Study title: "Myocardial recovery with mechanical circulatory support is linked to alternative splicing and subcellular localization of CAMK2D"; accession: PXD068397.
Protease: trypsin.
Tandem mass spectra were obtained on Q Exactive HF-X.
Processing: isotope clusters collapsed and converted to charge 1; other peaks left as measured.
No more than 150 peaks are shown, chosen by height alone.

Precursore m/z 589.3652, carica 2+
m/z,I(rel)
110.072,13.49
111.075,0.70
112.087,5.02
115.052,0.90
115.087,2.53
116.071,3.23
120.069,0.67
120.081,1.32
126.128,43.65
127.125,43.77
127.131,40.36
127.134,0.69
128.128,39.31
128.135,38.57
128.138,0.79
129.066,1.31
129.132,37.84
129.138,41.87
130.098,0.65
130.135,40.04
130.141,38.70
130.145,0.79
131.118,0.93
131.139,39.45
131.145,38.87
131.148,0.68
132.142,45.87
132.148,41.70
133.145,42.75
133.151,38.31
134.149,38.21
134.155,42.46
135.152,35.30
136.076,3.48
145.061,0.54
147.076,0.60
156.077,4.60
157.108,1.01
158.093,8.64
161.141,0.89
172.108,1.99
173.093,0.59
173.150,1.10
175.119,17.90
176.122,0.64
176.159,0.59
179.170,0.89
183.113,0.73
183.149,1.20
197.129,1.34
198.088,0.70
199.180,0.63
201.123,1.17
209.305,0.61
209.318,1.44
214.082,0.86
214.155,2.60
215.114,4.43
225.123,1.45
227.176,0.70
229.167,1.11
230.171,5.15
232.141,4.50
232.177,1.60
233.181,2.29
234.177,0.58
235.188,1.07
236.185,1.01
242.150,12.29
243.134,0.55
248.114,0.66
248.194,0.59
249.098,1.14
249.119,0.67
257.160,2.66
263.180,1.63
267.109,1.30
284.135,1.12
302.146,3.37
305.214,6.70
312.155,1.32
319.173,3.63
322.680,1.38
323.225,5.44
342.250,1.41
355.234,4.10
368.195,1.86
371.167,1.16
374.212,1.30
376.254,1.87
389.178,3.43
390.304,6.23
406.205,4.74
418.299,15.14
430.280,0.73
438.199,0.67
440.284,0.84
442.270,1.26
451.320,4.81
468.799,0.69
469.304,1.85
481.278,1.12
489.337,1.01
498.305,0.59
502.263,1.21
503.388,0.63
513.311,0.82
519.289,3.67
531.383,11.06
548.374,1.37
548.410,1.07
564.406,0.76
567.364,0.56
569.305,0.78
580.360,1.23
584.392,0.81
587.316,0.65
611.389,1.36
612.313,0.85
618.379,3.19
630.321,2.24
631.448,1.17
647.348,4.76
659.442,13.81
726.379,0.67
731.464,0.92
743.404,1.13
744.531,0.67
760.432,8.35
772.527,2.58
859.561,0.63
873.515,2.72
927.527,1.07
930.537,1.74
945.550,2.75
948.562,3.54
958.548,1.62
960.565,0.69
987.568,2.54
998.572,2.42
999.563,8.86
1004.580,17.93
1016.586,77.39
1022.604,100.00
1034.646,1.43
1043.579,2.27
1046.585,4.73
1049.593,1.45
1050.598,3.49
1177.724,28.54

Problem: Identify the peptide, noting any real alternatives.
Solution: [TMTpro]-IIQISSGR
Posterior probability: 0.99

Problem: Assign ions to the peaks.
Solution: 175.119 [y1], 232.141 [y2], 319.173 [y3], 406.205 [y4], 519.289 [y5], 647.348 [y6], 760.432 [y7], 418.299 [b1], 531.383 [b2], 659.442 [b3], 772.527 [b4], 859.561 [b5], 157.108 [y1-H2O], 158.093 [y1-NH3], 215.114 [y2-NH3], 302.146 [y3-NH3], 389.178 [y4-NH3], 502.263 [y5-NH3], 630.321 [y6-NH3], 743.404 [y7-NH3], 390.304 [a1], 503.388 [a2], 631.448 [a3], 744.531 [a4], 580.360 [parent-H2O²⁺], 1177.724 [parent], 355.234 [int(IQI)], 112.087 [imm R-NH3], 305.214 [tag ion], 126.128 [reporter ion], 127.125 [reporter ion], 127.131 [reporter ion], 127.134 [reporter ion], 128.128 [reporter ion], 128.135 [reporter ion], 128.138 [reporter ion], 129.132 [reporter ion], 129.138 [reporter ion], 130.135 [reporter ion], 130.141 [reporter ion], 130.145 [reporter ion], 131.139 [reporter ion], 131.145 [reporter ion], 131.148 [reporter ion], 132.142 [reporter ion], 132.148 [reporter ion], 133.145 [reporter ion], 133.151 [reporter ion], 134.149 [reporter ion], 134.155 [reporter ion], 135.152 [reporter ion], 176.122 [y1 13C]

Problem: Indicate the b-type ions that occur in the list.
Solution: b1, b2, b3, b4 and b5.

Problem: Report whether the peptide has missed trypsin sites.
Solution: Missed cleavages: none.

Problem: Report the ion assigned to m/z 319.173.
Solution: That's y3 at m/z 319.173, in other words the last 3 residues (SGR), charge 1+.

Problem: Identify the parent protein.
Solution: Synaptopodin-2 (SYNPO2, Q9UMS6), residues 259 to 266.